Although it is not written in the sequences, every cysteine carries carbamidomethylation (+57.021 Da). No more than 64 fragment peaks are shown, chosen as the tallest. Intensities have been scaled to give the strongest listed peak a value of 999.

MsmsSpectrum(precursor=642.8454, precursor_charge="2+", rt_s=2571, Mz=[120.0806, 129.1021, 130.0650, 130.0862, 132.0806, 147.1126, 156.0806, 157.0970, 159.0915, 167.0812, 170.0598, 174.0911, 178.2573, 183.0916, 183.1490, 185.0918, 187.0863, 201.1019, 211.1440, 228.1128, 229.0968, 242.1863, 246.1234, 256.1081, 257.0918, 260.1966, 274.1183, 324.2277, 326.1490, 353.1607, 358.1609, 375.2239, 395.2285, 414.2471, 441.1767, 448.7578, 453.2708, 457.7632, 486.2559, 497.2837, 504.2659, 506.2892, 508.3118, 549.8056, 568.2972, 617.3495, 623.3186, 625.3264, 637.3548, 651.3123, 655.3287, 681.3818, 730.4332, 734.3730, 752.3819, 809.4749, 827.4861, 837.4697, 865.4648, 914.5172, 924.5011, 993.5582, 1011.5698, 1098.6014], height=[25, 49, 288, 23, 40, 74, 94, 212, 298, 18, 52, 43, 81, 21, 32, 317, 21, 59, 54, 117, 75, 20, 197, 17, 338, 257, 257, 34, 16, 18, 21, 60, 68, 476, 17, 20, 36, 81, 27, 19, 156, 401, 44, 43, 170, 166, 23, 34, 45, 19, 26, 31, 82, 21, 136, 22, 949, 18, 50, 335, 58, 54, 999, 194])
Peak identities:
1011.5698  y9
827.4861  y7
414.2471  y7 2+
506.2892  y9 2+
914.5172  y8
185.0918  internal-SP
159.0915  Imm-W
274.1183  b2
260.1966  y2
157.0970  internal-SP-CO
246.1234  a2
1098.6014  y10
568.2972  internal-PLIED
617.3495  y5
504.2659  y4
730.4332  y6
457.7632  y8 2+
147.1126  y1
395.2285  internal-PSPL
375.2239  y3
993.5582  y9-H2O
211.1440  internal-PL
129.1021  y1-H2O
637.3548  internal-PSPLIE
508.3118  internal-PSPLI
549.8056  y10 2+
453.2708  internal-PLIE
324.2277  internal-PLI
183.1490  internal-PL-CO
681.3818  internal-PLIEDL
486.2559  y4-H2O
130.0862  y1-NH3
809.4749  y7-H2O
358.1609  internal-IED
448.7578  y8-H2O 2+
242.1863  y2-H2O
497.2837  y9-H2O 2+
167.0812  internal-SP-H2O
353.1607  b3-H2O
256.1081  b2-H2O
Sequence: WSPSPLIEDLK
Confidence: 99%
PTMs: none; Error: +0.1 ppm; Protein: Acyl-CoA dehydrogenase family member 10 (ACAD10, Q6JQN1); Position in protein: 695-705; Taxon: Homo sapiens; Neutral mass: 1283.676 Da; Order not fixed by the main ion series: none

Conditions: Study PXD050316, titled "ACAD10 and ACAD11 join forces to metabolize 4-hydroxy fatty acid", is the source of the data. Source organism: Homo sapiens. Sample details: material: cell lysate affinity pull-down; extract: anti-HA pull-down. The proteins were cleaved with trypsin. Spectra were recorded on Orbitrap Fusion Lumos using HCD fragmentation.